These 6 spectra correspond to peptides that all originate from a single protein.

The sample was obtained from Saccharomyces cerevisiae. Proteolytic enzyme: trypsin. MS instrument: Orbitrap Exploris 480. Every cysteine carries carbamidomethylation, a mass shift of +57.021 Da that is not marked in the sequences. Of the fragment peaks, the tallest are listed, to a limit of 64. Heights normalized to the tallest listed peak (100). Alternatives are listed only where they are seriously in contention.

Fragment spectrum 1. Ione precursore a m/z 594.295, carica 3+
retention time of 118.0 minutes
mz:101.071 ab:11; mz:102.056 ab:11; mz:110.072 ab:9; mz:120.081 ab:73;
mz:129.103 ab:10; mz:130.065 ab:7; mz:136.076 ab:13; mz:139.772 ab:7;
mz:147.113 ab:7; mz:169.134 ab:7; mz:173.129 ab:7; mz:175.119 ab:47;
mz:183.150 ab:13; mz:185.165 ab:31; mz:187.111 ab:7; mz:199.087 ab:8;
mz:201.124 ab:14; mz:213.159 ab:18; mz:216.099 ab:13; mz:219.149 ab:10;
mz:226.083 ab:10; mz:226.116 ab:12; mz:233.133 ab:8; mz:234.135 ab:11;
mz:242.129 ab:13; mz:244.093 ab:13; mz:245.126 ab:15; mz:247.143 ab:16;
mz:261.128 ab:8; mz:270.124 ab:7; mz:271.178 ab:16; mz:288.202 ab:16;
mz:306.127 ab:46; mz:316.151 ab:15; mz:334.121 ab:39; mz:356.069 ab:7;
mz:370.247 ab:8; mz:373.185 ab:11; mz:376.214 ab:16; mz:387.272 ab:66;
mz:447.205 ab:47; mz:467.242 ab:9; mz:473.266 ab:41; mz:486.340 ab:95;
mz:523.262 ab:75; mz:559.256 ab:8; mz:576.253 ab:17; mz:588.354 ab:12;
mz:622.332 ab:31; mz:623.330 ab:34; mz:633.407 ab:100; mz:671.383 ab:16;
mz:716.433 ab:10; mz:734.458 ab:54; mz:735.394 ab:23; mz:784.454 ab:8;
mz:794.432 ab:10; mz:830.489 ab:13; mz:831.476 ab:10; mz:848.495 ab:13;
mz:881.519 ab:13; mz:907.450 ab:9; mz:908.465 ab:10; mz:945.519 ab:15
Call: M(ox)WLEENNNTFVVIR
Confidence in the match: 99%
Assigned peaks:
m/z 633.407: y5
m/z 486.340: y4
m/z 120.081: immonium F
m/z 387.272: y3
m/z 734.458: y6
m/z 447.205: b3
m/z 175.119: y1
m/z 306.127: a2
m/z 473.266: y8-NH3++
m/z 334.121: b2
m/z 185.165: int VI-CO
m/z 213.159: int VI
m/z 576.253: b4
m/z 288.202: y2
m/z 247.143: int FV
m/z 271.178: y2-NH3
m/z 945.519: y8-NH3
m/z 216.099: int NT
m/z 244.093: int EN
m/z 830.489: y7-H2O
m/z 848.495: y7
m/z 102.056: immonium E
m/z 226.083: int EN-H2O
m/z 219.149: int FV-CO
m/z 831.476: y7-NH3
m/z 370.247: y3-NH3
m/z 270.124: b2-CH4SO

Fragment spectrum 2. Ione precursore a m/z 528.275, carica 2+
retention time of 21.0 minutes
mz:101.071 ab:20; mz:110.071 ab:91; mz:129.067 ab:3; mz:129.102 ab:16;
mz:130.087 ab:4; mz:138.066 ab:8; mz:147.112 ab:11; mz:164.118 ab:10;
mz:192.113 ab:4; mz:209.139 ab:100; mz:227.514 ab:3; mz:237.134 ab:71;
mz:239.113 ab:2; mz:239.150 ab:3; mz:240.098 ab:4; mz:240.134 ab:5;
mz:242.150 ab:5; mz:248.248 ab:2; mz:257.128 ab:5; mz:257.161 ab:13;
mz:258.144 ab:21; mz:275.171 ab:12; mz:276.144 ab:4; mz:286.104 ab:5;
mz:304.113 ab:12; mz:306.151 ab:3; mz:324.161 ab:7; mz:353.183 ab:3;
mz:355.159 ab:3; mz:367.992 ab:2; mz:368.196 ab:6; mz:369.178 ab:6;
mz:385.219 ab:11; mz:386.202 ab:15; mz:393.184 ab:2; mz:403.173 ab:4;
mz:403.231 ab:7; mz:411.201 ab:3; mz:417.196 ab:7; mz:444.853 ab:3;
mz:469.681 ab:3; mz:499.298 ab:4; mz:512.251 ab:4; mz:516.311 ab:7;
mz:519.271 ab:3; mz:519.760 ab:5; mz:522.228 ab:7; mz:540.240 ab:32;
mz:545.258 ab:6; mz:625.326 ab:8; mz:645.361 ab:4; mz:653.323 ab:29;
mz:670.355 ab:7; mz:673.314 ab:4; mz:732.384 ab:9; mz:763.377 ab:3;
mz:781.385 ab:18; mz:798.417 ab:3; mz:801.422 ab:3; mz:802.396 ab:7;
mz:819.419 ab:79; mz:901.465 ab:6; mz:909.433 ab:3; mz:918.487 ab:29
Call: HVSSEIQQK
Confidence in the match: 99%
Assigned peaks:
m/z 209.139: a2
m/z 110.071: immonium H
m/z 819.419: y7
m/z 237.134: b2
m/z 540.240: b5
m/z 918.487: y8
m/z 653.323: b6
m/z 258.144: y2-NH3
m/z 101.071: immonium Q
m/z 781.385: b7
m/z 129.102: y1-H2O
m/z 386.202: y3-NH3
m/z 257.161: y2-H2O
m/z 275.171: y2
m/z 304.113: int SSE
m/z 147.112: y1
m/z 385.219: y3-H2O
m/z 732.384: y6
m/z 625.326: a6
m/z 516.311: y4
m/z 522.228: b5-H2O
m/z 802.396: y7-NH3
m/z 403.231: y3
m/z 417.196: int SSEI
m/z 324.161: b3
m/z 901.465: y8-NH3
m/z 242.150: int IQ
m/z 519.760: p-NH3++
m/z 286.104: int SSE-H2O
m/z 130.087: y1-NH3
m/z 645.361: y5
m/z 801.422: y7-H2O
m/z 519.271: p-H2O++
m/z 909.433: b8
m/z 763.377: b7-H2O
m/z 411.201: b4
m/z 306.151: b3-H2O
m/z 393.184: b4-H2O

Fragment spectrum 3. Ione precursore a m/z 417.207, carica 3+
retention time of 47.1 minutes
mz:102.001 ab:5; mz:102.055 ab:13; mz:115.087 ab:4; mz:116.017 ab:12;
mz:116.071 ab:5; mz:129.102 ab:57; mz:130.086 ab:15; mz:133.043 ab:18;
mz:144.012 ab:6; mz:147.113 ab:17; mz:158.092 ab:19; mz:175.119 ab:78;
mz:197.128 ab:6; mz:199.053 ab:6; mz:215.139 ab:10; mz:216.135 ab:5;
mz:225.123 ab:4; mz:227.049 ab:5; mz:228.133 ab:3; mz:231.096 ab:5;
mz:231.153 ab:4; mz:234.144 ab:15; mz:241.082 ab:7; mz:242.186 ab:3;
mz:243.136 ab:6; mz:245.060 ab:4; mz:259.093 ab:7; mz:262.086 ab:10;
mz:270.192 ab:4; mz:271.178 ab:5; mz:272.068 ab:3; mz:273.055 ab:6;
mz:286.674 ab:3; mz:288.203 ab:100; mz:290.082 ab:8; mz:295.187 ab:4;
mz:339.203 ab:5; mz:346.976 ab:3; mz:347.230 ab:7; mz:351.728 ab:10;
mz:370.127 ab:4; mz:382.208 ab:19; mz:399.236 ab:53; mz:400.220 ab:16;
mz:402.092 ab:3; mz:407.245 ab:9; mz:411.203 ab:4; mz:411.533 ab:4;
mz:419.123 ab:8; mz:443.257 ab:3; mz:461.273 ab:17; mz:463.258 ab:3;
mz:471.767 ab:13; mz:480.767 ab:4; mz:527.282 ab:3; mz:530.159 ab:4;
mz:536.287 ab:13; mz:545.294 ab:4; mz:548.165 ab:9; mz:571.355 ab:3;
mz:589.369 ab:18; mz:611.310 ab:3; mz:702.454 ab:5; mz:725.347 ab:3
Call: CEEEIKNLSK
Confidence in the match: 99%
Assigned peaks:
m/z 129.102: y1-H2O
m/z 589.369: y5
m/z 133.043: a1
m/z 147.113: y1
m/z 461.273: y4
m/z 234.144: y2
m/z 130.086: y1-NH3
m/z 536.287: y9-H2O++
m/z 102.055: immonium E
m/z 471.767: y8-H2O++
m/z 262.086: a2
m/z 351.728: y6++
m/z 548.165: b4
m/z 407.245: y7-H2O++
m/z 290.082: b2
m/z 419.123: b3
m/z 347.230: y3
m/z 216.135: y2-H2O
m/z 702.454: y6
m/z 411.533: p-NH3+++
m/z 411.203: p-H2O+++
m/z 295.187: y5++
m/z 530.159: b4-H2O
m/z 480.767: y8++
m/z 545.294: y9++
m/z 286.674: y5-NH3++
m/z 443.257: y4-H2O
m/z 272.068: b2-H2O
m/z 571.355: y5-H2O

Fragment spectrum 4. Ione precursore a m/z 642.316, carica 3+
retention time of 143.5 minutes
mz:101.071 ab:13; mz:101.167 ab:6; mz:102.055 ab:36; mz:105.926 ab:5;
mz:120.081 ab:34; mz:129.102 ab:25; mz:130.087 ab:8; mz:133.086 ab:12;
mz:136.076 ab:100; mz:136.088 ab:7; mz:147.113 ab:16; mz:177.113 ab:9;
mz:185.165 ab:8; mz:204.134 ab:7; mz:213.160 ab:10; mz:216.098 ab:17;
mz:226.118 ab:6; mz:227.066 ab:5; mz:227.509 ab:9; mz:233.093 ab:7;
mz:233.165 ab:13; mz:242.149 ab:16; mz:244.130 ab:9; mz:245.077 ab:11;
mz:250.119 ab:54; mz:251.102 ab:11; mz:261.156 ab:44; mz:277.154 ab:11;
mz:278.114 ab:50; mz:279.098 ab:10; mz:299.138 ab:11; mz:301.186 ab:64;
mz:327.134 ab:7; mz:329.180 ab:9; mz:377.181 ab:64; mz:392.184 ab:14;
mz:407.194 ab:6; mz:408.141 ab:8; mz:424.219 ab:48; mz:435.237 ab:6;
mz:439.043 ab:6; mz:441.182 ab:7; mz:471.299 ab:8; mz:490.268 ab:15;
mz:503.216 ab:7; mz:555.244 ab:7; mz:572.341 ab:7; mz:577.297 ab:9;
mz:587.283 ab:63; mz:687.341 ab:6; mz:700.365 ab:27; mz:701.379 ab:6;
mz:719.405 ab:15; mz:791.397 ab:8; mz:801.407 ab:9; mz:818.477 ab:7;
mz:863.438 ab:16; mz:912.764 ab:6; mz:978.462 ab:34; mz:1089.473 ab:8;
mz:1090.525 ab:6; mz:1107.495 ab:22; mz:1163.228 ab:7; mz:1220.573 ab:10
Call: NYVLSQLEDYLYYNK
Confidence in the match: 99%
Assigned peaks:
m/z 136.076: immonium Y
m/z 377.181: b3
m/z 587.283: y4
m/z 250.119: a2
m/z 278.114: b2
m/z 424.219: y3
m/z 261.156: y2
m/z 102.055: immonium E
m/z 978.462: y7
m/z 700.365: y5
m/z 129.102: y1-H2O
m/z 1107.495: y8
m/z 216.098: int SQ
m/z 147.113: y1
m/z 242.149: int QL
m/z 863.438: y6
m/z 490.268: b4
m/z 392.184: int DYL
m/z 101.071: immonium Q
m/z 277.154: int YL
m/z 251.102: int DY-CO
m/z 245.077: int ED
m/z 299.138: int YY-CO
m/z 279.098: int DY
m/z 213.160: int VL
m/z 1220.573: y9
m/z 329.180: int LSQ
m/z 244.130: y2-NH3
m/z 577.297: b5
m/z 801.407: b7-NH3
m/z 1089.473: y8-H2O
m/z 185.165: int VL-CO
m/z 408.141: int EDY
m/z 130.087: y1-NH3
m/z 327.134: int YY
m/z 555.244: int DYLY
m/z 407.194: y3-NH3
m/z 687.341: b6-H2O
m/z 227.066: int ED-H2O

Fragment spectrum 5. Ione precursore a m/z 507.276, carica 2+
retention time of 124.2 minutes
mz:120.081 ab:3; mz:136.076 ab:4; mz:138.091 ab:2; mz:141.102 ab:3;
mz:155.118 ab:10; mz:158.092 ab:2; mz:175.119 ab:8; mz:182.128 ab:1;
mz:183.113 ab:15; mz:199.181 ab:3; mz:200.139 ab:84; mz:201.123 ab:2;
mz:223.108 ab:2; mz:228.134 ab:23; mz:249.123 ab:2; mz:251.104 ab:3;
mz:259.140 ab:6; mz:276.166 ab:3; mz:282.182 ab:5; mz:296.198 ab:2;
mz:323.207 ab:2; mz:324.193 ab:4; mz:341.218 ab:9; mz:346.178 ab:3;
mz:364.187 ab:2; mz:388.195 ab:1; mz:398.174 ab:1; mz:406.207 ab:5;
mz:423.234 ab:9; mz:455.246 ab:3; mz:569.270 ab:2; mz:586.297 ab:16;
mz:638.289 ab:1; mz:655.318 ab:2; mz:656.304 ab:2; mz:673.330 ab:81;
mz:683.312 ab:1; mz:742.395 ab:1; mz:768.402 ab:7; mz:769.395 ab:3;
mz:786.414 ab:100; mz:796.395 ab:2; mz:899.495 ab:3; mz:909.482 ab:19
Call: NLLSYFTR
Confidence in the match: 99%
Assigned peaks:
m/z 786.414: y6
m/z 200.139: a2
m/z 673.330: y5
m/z 228.134: b2
m/z 586.297: y4
m/z 183.113: int LS-H2O
m/z 341.218: b3
m/z 423.234: y3
m/z 175.119: y1
m/z 768.402: y6-H2O
m/z 259.140: y2-NH3
m/z 406.207: y3-NH3
m/z 136.076: immonium Y
m/z 324.193: b3-NH3
m/z 899.495: y7
m/z 276.166: y2
m/z 251.104: int SY
m/z 120.081: immonium F
m/z 346.178: int LSY-H2O
m/z 223.108: int SY-CO
m/z 158.092: y1-NH3
m/z 249.123: int FT
m/z 655.318: y5-H2O
m/z 364.187: int LSY
m/z 323.207: b3-H2O
m/z 201.123: int LS
m/z 656.304: y5-NH3
m/z 569.270: y4-NH3
m/z 398.174: int SYF

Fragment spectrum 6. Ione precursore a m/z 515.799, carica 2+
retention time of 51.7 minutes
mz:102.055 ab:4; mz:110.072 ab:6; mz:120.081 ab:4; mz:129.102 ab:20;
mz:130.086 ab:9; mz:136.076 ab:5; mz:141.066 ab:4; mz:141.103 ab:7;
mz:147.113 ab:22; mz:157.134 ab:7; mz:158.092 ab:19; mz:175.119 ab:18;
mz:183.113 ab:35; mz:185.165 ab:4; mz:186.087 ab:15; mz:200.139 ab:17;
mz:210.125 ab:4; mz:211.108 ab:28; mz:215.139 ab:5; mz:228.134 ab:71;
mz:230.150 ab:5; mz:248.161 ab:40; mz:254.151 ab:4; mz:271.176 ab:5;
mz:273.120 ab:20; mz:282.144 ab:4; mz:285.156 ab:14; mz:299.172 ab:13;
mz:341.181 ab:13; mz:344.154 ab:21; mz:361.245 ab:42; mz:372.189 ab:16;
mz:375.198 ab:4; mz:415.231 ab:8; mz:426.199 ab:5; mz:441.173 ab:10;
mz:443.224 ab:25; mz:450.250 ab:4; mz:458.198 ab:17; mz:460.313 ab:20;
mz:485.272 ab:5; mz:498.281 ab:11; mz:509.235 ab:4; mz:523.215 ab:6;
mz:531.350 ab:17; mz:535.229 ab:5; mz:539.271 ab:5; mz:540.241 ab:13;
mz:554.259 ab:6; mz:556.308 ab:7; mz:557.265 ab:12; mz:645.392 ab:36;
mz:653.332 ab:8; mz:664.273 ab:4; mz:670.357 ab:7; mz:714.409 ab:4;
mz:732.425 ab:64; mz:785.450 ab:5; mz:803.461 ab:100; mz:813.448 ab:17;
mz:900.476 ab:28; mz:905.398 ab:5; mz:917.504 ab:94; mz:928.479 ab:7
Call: INASNAVITK
Confidence in the match: 99%
Assigned peaks:
m/z 803.461: y8
m/z 917.504: y9
m/z 228.134: b2
m/z 732.425: y7
m/z 361.245: y3
m/z 248.161: y2
m/z 645.392: y6
m/z 211.108: b2-NH3
m/z 900.476: y9-NH3
m/z 147.113: y1
m/z 344.154: int ASNA
m/z 273.120: int NAS
m/z 460.313: y4
m/z 129.102: y1-H2O
m/z 158.092: int NA-CO
m/z 200.139: a2
m/z 531.350: y5
m/z 372.189: int SNAV
m/z 186.087: int NA
m/z 285.156: int NAV
m/z 299.172: b3
m/z 130.086: y1-NH3
m/z 653.332: b7-NH3
m/z 670.357: b7
m/z 554.259: b6-NH3
m/z 230.150: y2-H2O
m/z 785.450: y8-H2O
m/z 271.176: a3
m/z 215.139: int IT
m/z 714.409: y7-H2O
m/z 282.144: b3-NH3
m/z 450.250: y9-H2O++
m/z 210.125: b2-H2O

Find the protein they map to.
Mitochondrial escape protein 2 (YME2, P32843).

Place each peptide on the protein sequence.
HVSSEIQQK (44-52), NLLSYFTR (170-177), MWLEENNNTFVVIR (373-386), NYVLSQLEDYLYYNK (590-604), INASNAVITK (831-840), CEEEIKNLSK (841-850).

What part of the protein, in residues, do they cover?
Together they cover 66 out of 850 residues (8%).